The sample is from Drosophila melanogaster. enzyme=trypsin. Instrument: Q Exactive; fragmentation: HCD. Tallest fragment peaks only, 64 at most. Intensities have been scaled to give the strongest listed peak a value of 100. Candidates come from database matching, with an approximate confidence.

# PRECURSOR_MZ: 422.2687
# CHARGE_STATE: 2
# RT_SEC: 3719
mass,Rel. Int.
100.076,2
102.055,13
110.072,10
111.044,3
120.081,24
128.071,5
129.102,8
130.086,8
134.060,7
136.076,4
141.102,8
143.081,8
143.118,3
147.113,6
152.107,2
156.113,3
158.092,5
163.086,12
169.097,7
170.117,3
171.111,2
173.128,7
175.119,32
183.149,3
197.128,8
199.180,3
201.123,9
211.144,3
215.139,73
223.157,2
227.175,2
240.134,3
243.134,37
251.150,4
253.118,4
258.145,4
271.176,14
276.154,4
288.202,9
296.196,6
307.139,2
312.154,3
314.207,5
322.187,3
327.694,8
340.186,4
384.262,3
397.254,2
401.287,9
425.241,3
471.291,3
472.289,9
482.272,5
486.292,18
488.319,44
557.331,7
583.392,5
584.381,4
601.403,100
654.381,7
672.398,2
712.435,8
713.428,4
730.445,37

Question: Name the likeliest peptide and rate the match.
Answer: LELSILR
Est. probability: 95%

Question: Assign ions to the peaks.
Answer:
601.403: y5
215.139: a2
488.319: y4
730.445: y6
243.134: b2
175.119: y1
271.176: y2-NH3
102.055: E immonium
201.123: internal LS
288.202: y2
401.287: y3
712.435: y6-H2O
173.128: internal LS-CO
296.196: internal LSI-H2O
583.392: y5-H2O
158.092: y1-NH3
314.207: internal LSI
584.381: y5-NH3
384.262: y3-NH3
471.291: y4-NH3
199.180: internal IL-CO
425.241: b4-H2O
227.175: internal IL

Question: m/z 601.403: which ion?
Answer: Ion: y5. m/z: 601.403. Corresponds to the last 5 residues (LSILR), charge 1+.

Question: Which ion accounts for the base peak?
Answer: The ion observed at m/z 601.403 is y5. It represents the last 5 residues (LSILR), charge 1+.